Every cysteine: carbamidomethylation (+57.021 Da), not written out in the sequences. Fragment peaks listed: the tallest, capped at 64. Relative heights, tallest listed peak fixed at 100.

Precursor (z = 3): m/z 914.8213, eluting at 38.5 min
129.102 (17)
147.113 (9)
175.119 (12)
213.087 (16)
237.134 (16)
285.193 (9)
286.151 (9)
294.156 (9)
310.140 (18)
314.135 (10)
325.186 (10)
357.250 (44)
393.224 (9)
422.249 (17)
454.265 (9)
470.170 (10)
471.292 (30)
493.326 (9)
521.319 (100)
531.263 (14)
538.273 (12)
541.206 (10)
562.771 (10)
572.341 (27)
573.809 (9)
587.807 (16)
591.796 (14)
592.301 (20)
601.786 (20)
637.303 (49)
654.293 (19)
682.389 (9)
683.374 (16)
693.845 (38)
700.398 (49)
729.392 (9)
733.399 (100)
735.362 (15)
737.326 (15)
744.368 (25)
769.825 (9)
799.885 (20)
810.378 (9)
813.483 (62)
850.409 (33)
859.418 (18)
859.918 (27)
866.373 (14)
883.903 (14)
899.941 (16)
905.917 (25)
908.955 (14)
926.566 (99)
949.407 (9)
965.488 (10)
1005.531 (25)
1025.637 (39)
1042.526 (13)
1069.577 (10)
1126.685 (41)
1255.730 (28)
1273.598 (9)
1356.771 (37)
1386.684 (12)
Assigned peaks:
- y1, 147.113
- y3, 357.250
- y4, 471.292
- y5, 572.341
- y6, 700.398
- y7, 813.483
- y8, 926.566
- y9, 1025.637
- y10, 1126.685
- y11, 1255.730
- y12, 1356.771
- y18^2+, 1005.531
- b3, 285.193
- b4, 422.249
- b5, 521.319
- b7, 733.399
- b10, 1042.526
- b11^2+, 601.786
- b12, 1273.598
- b12^2+, 637.303
- b13, 1386.684
- b13^2+, 693.845
- b14^2+, 744.368
- b16^2+, 859.418
- b17^2+, 908.955
- b18^2+, 965.488
- y1-18, 129.102
- y4-17, 454.265
- y6-18, 682.389
- y6-17, 683.374
- b14-18^2+, 735.362
- b15-18^2+, 799.885
- b16-18^2+, 850.409
- b17-18^2+, 899.941
- a5, 493.326
- int(PD), 213.087
- int(VH), 237.134
- int(GVH), 294.156
- int(PDP), 310.140
- int(NPL), 325.186
- int(GVHV), 393.224
- int(PPDC), 470.170
- int(PPDCA), 541.206
- int(PPDCAL), 654.293
- b16^2+ iso1, 859.918
Best hit: KGVHVPDPPDCALTETVLIQTNPLK
Chance of being right: 0.99
Modified residues: only the fixed ones; Calculated mass: 2741.4422 Da; Error: -0.0 ppm; Explained intensity: 84%; Backbone bonds with an ion: 18 of 24; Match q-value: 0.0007

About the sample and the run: Proteins were digested with trypsin. Instrument | Orbitrap Fusion.